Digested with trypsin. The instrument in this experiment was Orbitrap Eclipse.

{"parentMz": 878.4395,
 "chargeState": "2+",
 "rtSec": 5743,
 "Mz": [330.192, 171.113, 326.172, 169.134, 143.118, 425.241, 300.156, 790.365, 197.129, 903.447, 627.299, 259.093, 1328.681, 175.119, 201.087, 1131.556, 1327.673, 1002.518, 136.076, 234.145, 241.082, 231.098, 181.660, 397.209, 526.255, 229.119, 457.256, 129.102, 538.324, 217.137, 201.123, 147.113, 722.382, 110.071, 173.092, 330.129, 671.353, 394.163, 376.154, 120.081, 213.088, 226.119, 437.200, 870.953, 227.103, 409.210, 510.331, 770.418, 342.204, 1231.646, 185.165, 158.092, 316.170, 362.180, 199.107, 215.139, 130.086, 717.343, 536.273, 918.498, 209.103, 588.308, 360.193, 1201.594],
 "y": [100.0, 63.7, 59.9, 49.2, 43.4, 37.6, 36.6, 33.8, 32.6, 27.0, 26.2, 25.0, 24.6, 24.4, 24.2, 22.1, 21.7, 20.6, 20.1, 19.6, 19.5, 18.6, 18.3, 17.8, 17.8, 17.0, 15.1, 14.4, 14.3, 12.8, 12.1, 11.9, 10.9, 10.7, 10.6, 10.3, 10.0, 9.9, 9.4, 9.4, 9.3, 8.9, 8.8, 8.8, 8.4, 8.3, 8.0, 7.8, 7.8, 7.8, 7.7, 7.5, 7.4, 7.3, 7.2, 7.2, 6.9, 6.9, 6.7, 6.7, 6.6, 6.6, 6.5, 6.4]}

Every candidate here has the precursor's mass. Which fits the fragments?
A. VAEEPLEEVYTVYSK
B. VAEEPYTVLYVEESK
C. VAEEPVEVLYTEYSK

C, which is VAEEPVEVLYTEYSK. Matched b and y ions stand at 7 for A, 8 for B and 12 for C.

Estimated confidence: very strong, 99%
Peak labels: 129.102 y1-H2O, 130.086 y1-NH3, 136.076 Y immonium, 143.118 a2, 147.113 y1, 171.113 b2, 234.145 y2, 300.156 b3, 326.172 internal EPV, 330.129 internal AEE, 342.204 internal EVL, 376.154 internal YTE-H2O, 394.163 internal YTE, 397.209 y3, 425.241 internal PVEV, 526.255 b5, 538.324 internal PVEVL, 627.299 y5, 790.365 y6, 903.447 y7, 1002.518 y8, 1131.556 y9, 1327.673 y11, 1328.681 y11 isotope